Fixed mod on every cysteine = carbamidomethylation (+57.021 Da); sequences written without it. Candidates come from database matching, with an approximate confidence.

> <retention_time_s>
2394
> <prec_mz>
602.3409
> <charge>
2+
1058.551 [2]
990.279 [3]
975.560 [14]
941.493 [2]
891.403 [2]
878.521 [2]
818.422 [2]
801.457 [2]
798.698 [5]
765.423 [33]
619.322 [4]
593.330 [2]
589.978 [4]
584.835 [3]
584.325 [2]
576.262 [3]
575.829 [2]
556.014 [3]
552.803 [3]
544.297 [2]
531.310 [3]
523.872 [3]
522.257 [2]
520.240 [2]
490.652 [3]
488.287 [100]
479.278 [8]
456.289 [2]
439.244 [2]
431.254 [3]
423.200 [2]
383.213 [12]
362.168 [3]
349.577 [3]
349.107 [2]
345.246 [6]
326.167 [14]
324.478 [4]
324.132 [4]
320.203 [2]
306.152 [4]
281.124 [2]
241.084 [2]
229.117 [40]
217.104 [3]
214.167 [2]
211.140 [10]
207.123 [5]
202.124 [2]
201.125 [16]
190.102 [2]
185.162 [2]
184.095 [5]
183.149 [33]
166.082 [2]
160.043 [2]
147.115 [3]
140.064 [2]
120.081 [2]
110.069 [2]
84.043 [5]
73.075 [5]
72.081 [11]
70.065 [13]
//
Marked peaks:
* 147.12 = y1 +K
* 345.25 = y3 +VV
* 531.31 = y5 +AD
* 765.42 = y7 +PH
* 383.21 = y7(2+)
* 878.52 = y8 +L
* 975.56 = y9 +P
* 488.29 = y9(2+)
* 552.80 = y10(2+) +E
* 229.12 = b2 +VE
* 326.17 = b3 +P
* 479.28 = y9-H2O(2+)
* 544.30 = y10-NH3(2+)
* 201.13 = a2
* 593.33 = precursor-H2O(2+)
* 70.07 = immonium P
* 72.08 = immonium V
* 84.04 = immonium E-H2O
* 110.07 = immonium H
Sequence: VEPLPHADVVK
Confidence in the match: 99%
Next best: none in contention
Mods: none
Error: +1.1 ppm
Share of listed intensity explained: 64%
From protein: Succinate dehydrogenase (sdhB, I3R8D6)
Position in protein: 141-151
Order not shown by the fragments: P5-H6, A7-D8

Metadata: The sample is from Haloferax mediterranei ATCC 33500. Conditions of this sample: strain: R-4 (ATCC 33500); material: membrane fraction (detergent micelles); genotype: wild type; treatment: anaerobic with 50 mM nitrate (denitrifying); time: 6 days anaerobic incubation; medium: 20% salt water with 0.5% yeast extract; extract: Triton X-100 solubilised membrane proteins; method: reversed-phase peptide LC, positive ESI QTOF, Auto MS/MS. Digestion was done with trypsin. Fragmented by CID.